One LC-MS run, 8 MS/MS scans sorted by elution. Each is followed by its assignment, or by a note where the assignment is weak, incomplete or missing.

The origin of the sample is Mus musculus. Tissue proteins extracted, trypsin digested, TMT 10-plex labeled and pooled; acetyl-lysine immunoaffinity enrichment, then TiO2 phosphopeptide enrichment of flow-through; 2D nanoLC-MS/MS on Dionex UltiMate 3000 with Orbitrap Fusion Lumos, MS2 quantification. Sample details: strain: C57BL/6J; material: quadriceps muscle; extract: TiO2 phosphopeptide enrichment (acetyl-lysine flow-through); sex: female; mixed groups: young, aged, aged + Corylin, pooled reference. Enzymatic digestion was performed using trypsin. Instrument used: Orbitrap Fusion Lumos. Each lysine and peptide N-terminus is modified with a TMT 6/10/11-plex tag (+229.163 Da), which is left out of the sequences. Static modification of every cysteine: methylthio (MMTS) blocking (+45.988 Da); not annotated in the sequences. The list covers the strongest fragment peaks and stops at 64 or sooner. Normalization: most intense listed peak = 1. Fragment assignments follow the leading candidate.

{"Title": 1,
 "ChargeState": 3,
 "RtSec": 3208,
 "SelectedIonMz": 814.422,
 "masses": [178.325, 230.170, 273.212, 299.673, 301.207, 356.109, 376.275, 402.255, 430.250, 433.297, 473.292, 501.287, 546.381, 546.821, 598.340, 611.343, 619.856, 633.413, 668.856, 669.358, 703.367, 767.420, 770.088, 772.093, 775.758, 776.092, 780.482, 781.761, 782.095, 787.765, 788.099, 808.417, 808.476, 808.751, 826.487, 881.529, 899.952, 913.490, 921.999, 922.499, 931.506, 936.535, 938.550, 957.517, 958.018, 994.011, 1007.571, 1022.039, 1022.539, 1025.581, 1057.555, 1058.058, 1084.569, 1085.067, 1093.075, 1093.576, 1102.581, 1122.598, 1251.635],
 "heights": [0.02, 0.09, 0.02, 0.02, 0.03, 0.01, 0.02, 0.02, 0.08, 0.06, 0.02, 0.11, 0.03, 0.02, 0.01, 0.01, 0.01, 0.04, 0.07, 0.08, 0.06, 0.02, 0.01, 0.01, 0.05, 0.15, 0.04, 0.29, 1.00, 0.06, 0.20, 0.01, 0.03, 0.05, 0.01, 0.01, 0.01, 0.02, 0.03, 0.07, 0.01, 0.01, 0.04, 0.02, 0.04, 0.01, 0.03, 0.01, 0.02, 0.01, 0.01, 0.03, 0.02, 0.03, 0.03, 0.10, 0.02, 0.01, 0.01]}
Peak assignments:
376.28  y1+ +K
433.30  y2+ +G
546.38  y3+ +L
633.41  y4+ +S
780.48  y5+ +F
881.53  y6+ +T
938.55  y7+ +G
301.21  b1+ +A
430.25  b2+ +E
501.29  b3+ +A
598.34  b4+ +P
808.48  b6+ +PL
936.54  b7+ +Q
546.82  b8++ +R
611.34  b9++ +E
668.86  b10++ +D
1007.57  y8-H3PO4+
1122.60  y9-H3PO4+
1251.64  y10-H3PO4+
922.00  y15-H3PO4++
957.52  y16-H3PO4++
1022.04  y17-H3PO4++
703.37  b11-H3PO4++
273.21  a1+
402.26  a2+
473.29  a3+
781.76  prec-H3PO4+++
808.42  prec-H2O+++
808.75  prec-NH3+++
230.17  intact tag
669.36  b10++ isotope
958.02  y16-H3PO4++ isotope
1022.54  y17-H3PO4++ isotope
Candidate peptides:
#1 AEAPPLQREDS(ph)GTFSLGK - very strong, 99%
Cleavages seen: 16 of 17
Measured neutral mass: 2440.244 Da

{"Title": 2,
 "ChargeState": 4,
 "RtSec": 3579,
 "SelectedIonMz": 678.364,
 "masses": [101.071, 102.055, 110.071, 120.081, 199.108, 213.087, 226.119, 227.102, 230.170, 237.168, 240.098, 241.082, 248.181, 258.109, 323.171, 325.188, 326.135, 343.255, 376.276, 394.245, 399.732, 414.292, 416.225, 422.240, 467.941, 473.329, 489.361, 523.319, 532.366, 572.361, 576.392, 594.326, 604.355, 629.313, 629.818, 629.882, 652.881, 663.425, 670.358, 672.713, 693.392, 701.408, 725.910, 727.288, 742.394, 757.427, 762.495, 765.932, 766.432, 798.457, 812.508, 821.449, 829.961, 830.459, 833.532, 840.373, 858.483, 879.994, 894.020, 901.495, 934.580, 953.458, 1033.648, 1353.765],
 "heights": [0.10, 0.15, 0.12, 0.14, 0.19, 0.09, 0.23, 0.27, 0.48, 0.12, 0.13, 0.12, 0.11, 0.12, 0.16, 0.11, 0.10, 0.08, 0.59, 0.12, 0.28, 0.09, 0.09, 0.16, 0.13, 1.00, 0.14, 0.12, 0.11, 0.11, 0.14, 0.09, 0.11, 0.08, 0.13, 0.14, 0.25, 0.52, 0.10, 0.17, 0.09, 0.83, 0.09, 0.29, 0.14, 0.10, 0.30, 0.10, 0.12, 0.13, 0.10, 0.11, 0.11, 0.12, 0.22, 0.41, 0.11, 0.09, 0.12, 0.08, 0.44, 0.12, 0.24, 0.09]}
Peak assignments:
416.23  y4+
604.36  y9++
652.88  y10++ +P
701.41  y11++ +P
467.94  y11+++
765.93  y12++ +E
829.96  y13++ +Q
727.29  b5+
840.37  b6+ +L
953.46  b7+ +I
821.45  y13-NH3++
629.31  b5-H3PO4+
742.39  b6-H3PO4+
101.07  immonium Q
102.06  immonium E
120.08  immonium F
230.17  intact tag
766.43  y12++ isotope
830.46  y13++ isotope
Candidate peptides:
#1 DS(ph)SGALIVQEPPSFVTKPGSR - weak, 45%
#2 DSS(ph)GALIVQEPPSFVTKPGSR - weak, 45%
Measured neutral mass: 2709.427 Da

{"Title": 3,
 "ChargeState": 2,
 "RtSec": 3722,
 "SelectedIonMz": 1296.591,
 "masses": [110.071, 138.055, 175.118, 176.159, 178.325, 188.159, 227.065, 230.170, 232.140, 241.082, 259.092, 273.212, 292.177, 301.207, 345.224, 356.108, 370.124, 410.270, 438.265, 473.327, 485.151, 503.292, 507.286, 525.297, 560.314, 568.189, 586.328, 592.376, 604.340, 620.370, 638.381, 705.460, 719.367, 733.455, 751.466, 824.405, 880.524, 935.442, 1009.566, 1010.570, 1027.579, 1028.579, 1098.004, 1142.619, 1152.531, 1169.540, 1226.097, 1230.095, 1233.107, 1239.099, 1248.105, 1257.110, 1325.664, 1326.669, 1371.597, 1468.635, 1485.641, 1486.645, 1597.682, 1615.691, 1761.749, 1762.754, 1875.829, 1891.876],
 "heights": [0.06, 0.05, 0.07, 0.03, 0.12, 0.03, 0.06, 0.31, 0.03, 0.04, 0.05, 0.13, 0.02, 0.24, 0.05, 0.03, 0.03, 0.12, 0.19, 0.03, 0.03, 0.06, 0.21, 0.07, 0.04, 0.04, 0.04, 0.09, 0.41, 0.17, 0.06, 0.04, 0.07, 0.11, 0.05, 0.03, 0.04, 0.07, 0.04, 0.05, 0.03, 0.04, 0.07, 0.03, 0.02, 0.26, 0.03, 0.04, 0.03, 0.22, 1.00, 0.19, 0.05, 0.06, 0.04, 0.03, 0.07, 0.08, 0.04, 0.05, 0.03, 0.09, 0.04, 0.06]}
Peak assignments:
175.12  y1+ +R
232.14  y2+ +G
345.22  y3+ +L
503.29  y5+ +GT
604.34  y6+ +T
719.37  y7+ +D
935.44  y9+ +SE
1169.54  y11+ +SF
1371.60  y13+ +SD
1485.64  y14+ +N
1761.75  y16+ +FE
301.21  b1+ +A
438.27  b2+ +H
586.33  y6-H2O+
507.29  b3-H3PO4+
620.37  b4-H3PO4+
733.46  b5-H3PO4+
880.52  b6-H3PO4+
1009.57  b7-H3PO4+
1325.66  b10-H3PO4+
273.21  a1+
410.27  a2+
110.07  immonium H
230.17  intact tag
1010.57  b7-H3PO4+ isotope
1326.67  b10-H3PO4+ isotope
1486.65  y14+ isotope
Candidate peptides:
#1 AHS(ph)LLFENSDSFSEDTGTLGR - very strong, 99%
Cleavages seen: 13 of 20
Measured neutral mass: 2591.167 Da

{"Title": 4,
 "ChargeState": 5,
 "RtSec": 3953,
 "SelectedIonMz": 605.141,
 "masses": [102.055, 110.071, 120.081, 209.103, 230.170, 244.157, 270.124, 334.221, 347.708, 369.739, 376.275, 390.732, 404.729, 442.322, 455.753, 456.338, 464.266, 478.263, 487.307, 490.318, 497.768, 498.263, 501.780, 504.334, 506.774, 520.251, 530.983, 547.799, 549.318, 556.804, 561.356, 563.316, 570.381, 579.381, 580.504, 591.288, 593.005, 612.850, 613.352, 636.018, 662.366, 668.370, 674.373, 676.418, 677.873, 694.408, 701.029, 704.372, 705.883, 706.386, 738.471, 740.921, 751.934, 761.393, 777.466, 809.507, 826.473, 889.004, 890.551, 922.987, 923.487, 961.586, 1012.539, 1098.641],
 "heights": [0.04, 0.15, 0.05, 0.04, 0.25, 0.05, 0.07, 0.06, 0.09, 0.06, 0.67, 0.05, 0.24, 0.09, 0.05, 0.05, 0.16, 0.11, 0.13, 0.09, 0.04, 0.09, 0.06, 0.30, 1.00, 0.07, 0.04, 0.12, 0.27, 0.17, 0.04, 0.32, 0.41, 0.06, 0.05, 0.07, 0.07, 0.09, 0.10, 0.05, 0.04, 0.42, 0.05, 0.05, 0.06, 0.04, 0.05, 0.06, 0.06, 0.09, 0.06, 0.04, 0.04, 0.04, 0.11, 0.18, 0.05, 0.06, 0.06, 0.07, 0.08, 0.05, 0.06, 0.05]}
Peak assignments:
376.28  y1+ +K
456.34  b2+ +IL
570.38  b3+ +N
738.47  b5+ +PA
809.51  b6+ +A
487.31  y2-H2O+
244.16  y2-H2O++
705.88  y8-H2O++
102.06  immonium E
120.08  immonium F
230.17  intact tag
706.39  y8-H2O++ isotope
Candidate peptides:
#1 ILNPAAIPEGQFIDS(ph)RKGAEK - strong, 90%
Cleavages seen: 5 of 20
Measured neutral mass: 3020.669 Da

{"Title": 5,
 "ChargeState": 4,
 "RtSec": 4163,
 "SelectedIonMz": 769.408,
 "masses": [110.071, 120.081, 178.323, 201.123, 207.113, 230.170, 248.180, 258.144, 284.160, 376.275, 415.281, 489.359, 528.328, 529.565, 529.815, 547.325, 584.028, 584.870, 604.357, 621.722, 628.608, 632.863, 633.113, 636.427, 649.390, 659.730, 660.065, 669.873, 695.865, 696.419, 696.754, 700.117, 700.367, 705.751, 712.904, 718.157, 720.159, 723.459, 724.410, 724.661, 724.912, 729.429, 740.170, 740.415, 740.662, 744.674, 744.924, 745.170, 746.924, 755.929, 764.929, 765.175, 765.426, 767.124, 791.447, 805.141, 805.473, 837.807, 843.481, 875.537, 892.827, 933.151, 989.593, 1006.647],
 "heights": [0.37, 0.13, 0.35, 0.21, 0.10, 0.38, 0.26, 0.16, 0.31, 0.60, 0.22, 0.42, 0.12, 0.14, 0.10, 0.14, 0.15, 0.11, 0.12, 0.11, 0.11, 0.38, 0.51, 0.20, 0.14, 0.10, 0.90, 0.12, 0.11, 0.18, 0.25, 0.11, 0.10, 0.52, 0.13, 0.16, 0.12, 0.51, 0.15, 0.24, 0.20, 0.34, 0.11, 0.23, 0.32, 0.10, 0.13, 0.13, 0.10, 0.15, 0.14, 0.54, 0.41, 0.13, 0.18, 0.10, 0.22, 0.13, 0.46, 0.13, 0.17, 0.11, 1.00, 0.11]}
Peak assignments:
875.54  b9++
584.03  b9+++
621.72  b10+++ +L
989.59  b11++ +D
660.07  b11+++
705.75  b12+++ +H
729.43  b13+++ +A
767.12  b14+++ +L
805.14  b15+++ +N
843.48  b16+++ +D
201.12  y2-H3PO4+
110.07  immonium H
230.17  intact tag
805.47  b15+++ isotope
Candidate peptides:
#1 LKYKAISEELDHALNDM(ox)TS(ph)I - moderate, 70%
#2 LKYKAISEELDHALNDM(ox)T(ph)SI - very weak, 20%
Measured neutral mass: 3073.603 Da

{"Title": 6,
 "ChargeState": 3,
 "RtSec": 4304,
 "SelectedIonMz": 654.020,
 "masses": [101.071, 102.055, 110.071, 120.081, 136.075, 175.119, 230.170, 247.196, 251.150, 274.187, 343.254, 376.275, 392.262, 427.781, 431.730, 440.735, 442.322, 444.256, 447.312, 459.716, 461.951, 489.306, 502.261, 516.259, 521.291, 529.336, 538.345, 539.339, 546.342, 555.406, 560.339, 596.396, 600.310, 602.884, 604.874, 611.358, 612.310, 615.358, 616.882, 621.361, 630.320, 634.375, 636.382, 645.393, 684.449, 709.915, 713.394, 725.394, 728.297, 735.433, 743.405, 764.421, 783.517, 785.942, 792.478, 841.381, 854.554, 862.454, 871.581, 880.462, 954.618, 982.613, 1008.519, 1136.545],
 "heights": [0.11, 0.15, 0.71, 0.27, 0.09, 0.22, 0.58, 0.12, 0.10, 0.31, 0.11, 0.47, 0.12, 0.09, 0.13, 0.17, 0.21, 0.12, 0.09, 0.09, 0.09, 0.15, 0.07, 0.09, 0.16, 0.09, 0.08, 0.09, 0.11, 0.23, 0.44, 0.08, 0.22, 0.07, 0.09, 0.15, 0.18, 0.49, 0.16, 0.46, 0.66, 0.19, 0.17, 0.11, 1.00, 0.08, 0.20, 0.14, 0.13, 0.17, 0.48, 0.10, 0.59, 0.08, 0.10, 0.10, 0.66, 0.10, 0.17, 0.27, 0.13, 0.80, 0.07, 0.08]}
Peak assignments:
175.12  y1+ +R
274.19  y2+ +V
728.30  y6+
841.38  y7+ +L
343.25  b1+ +L
442.32  b2+ +V
555.41  b3+ +L
684.45  b4+ +E
783.52  b5+ +V
854.55  b6+ +A
982.61  b7+ +Q
560.34  b8++ +H
616.88  b9++ +L
645.39  b10++ +G
709.92  b11++ +E
444.26  y4-H3PO4+
630.32  y6-H3PO4+
743.41  y7-H3PO4+
880.46  y8-H3PO4+
440.74  y8-H3PO4++
1008.52  y9-H3PO4+
636.38  b10-H2O++
954.62  a7+
621.36  prec-H3PO4+++
251.15  internal-HL
101.07  immonium Q
102.06  immonium E
110.07  immonium H
230.17  intact tag
Candidate peptides:
#1 LVLEVAQHLGEST(ph)VR - weak, 60%
#2 LVLEVAQHLGES(ph)TVR - weak, 40%
Measured neutral mass: 1959.038 Da

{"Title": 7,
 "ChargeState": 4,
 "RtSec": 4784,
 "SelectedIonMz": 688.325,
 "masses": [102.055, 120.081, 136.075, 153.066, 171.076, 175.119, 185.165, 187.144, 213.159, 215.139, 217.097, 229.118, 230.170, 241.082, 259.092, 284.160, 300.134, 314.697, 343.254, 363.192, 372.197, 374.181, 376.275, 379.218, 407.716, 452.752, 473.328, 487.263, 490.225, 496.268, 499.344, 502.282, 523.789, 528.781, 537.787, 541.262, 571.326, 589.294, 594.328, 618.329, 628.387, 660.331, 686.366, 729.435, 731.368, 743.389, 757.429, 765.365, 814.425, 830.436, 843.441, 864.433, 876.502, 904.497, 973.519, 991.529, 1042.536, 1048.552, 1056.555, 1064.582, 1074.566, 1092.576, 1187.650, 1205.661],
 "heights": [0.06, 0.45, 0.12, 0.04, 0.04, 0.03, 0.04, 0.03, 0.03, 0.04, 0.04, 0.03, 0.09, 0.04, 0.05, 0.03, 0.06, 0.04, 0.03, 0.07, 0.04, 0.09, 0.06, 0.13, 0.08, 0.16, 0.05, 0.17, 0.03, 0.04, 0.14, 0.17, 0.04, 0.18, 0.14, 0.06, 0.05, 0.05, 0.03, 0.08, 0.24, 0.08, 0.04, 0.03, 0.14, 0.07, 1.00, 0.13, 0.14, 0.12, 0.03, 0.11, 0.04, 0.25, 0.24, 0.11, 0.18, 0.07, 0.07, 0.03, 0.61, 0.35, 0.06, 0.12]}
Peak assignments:
175.12  y1+ +R
490.23  y4+ +EEG
589.29  y5+ +V
660.33  y6+ +A
731.37  y7+ +A
830.44  y8+ +V
618.33  b4+
765.37  b5+ +M(ox)
864.43  b6+ +V
1048.55  b8+ +LA
102.06  immonium E
120.08  immonium F
230.17  intact tag
Candidate peptides:
#1 TASEM(ox)VLADDNFS(ph)TIVAAVEEGR - weak, 55%
#2 TASEM(ox)VLADDNFST(ph)IVAAVEEGR - very weak, 35%
Measured neutral mass: 2749.271 Da

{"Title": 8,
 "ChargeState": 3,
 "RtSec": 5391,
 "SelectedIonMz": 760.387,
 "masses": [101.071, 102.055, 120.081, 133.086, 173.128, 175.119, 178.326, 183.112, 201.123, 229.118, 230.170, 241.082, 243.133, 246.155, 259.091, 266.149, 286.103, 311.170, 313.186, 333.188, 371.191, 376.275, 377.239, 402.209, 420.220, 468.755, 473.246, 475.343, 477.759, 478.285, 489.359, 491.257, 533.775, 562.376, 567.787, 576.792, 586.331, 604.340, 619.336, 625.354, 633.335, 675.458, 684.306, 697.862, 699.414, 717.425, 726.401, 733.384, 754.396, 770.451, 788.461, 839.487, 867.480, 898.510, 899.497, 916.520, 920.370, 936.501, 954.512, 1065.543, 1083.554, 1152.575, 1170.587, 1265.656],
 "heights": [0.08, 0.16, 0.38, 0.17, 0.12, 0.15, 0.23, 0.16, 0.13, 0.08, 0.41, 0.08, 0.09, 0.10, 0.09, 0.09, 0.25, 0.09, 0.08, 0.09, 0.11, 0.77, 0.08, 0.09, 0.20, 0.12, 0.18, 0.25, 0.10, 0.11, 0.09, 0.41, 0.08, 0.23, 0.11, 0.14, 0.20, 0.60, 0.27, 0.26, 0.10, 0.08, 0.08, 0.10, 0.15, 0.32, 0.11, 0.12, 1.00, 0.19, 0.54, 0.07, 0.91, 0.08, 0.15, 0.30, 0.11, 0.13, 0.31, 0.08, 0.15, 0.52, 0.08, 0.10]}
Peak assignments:
175.12  y1+ +R
246.16  y2+ +A
333.19  y3+ +S
420.22  y4+ +S
491.26  y5+ +A
604.34  y6+ +L
717.43  y7+ +I
788.46  y8+ +A
916.52  y9+ +Q
377.24  b1+ +F
478.29  b2+ +T
625.35  b3+ +F
754.40  b4+ +E
867.48  b5+ +L
954.51  b6+ +S
1083.55  b7+ +E
402.21  y4-H2O+
473.25  y5-H2O+
586.33  y6-H2O+
699.41  y7-H2O+
770.45  y8-H2O+
898.51  y9-H2O+
899.50  y9-NH3+
936.50  b6-H2O+
1065.54  b7-H2O+
1152.58  b8-H3PO4+
1265.66  b9-H3PO4+
726.40  a4+
839.49  a5+
173.13  internal-LS-CO
183.11  internal-LS-H2O
201.12  internal-LS
243.13  internal-EL
313.19  internal-LQA
101.07  immonium Q
102.06  immonium E
120.08  immonium F
230.17  intact tag
Candidate peptides:
#1 FTFELSES(ph)LQAILASSAR - very strong, 99%
Cleavages seen: 16 of 17
Measured neutral mass: 2278.139 Da